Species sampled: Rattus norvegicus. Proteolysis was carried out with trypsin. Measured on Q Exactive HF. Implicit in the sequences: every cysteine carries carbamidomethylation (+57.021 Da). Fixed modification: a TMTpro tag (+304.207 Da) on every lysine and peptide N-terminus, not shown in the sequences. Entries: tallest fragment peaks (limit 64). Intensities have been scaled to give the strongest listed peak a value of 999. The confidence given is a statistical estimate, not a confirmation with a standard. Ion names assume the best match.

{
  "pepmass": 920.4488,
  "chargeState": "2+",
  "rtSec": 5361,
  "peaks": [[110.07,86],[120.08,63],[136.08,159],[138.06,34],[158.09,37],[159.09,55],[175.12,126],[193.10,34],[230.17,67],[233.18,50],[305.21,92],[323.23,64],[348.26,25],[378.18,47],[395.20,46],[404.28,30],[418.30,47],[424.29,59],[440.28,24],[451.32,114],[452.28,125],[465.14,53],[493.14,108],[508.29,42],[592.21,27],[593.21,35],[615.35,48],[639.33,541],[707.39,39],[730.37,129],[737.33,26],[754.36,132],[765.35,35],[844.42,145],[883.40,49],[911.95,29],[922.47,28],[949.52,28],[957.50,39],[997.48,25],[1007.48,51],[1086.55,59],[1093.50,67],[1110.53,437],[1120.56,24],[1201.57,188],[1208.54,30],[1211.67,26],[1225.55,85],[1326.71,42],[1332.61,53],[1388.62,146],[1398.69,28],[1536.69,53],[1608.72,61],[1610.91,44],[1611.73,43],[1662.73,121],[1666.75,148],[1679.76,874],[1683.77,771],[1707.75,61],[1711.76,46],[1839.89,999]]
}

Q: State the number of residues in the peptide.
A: The peptide has 12 residues.

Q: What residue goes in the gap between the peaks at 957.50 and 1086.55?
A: Between the peaks lies a gap of 129.05, matching glutamate (E), for which the residue mass is 129.04.

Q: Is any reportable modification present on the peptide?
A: Nope.

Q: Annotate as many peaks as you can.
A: 175.12 is y1+ +R; 395.20 is y3+ +GY; 508.29 is y4+ +I; 639.33 is y5+ +M; 754.36 is y6+ +D; 883.40 is y7+ +E; 1110.53 is y9+ +NI; 1225.55 is y10+ +D; 1388.62 is y11+ +Y; 452.28 is b1+ +F; 615.35 is b2+ +Y; 730.37 is b3+ +D; 844.42 is b4+ +N; 957.50 is b5+ +I; 1086.55 is b6+ +E; 1201.57 is b7+ +D; 1332.61 is b8+ +M; 158.09 is y1-NH3+; 378.18 is y3-NH3+; 737.33 is y6-NH3+; 1093.50 is y9-NH3+; 1208.54 is y10-NH3+; 424.29 is a1+; 1839.89 is parent+; 120.08 is F immonium; 136.08 is Y immonium; 305.21 is cleaved tag

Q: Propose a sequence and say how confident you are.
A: FYDNIEDMIGYR
Confidence in the match: 99%